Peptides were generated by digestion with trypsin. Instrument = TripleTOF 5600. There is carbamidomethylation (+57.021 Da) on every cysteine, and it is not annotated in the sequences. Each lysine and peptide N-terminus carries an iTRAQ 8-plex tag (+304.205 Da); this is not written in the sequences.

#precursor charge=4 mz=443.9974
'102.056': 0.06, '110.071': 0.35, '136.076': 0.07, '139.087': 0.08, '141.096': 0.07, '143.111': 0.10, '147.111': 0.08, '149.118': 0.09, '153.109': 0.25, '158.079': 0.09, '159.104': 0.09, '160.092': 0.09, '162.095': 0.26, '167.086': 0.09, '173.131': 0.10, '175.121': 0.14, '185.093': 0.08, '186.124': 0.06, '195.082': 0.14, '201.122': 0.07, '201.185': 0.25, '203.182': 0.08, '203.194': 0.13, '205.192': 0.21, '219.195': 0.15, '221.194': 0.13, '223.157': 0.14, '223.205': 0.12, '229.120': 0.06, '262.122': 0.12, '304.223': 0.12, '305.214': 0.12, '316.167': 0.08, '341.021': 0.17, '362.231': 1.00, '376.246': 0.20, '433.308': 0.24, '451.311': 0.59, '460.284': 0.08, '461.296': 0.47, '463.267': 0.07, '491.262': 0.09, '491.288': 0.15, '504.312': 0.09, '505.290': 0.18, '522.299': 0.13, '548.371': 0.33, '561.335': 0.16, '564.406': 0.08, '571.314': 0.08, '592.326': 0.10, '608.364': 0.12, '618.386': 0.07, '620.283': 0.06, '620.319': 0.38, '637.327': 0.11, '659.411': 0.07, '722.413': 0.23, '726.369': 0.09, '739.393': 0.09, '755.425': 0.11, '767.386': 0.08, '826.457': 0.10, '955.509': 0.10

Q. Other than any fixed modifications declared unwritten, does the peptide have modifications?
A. No.

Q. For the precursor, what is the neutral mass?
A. 1771.960 Da, obtained as 4 × (m/z − 1.00728).

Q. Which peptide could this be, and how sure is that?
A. AELTVEAGHTATLR
Reliability: 0.99

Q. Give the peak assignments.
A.
102.056	immonium E
110.071	immonium H
175.121	y1
186.124	y3-H2O++
305.214	cleaved tag
376.246	b1
460.284	y4
505.290	b2
561.335	y5
618.386	b3
755.425	y7
826.457	y8
955.509	y9

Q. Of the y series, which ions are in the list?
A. y1, y4, y5, y7, y8 and y9.

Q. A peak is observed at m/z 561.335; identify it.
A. Ion y5 is the peak at m/z 561.335: the last 5 residues (TATLR), charge 1+.

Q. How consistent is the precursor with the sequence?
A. Theoretical m/z 444.0007; mass error -7.3 ppm.